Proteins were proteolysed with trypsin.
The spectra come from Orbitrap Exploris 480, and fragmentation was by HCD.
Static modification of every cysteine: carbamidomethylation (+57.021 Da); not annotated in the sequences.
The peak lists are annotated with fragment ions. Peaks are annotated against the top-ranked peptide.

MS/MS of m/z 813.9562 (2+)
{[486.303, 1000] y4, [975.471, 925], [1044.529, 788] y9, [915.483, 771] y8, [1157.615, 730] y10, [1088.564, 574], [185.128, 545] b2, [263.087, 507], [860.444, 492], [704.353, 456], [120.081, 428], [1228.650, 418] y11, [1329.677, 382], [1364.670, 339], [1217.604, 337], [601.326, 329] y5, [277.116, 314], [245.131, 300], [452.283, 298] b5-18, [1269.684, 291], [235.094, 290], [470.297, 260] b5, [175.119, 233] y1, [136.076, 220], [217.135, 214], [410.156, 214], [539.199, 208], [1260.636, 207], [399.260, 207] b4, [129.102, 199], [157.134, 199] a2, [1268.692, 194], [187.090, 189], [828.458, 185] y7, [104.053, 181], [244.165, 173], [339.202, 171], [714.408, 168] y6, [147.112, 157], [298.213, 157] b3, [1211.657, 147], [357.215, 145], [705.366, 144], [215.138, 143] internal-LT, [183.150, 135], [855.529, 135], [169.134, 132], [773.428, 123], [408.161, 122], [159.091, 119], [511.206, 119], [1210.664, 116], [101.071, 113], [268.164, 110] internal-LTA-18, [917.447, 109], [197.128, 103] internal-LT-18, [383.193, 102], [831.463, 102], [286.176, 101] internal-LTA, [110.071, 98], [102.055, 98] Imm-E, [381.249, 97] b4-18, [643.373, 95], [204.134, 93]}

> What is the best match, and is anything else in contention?
ALLTALESNIDPTIR, 0.99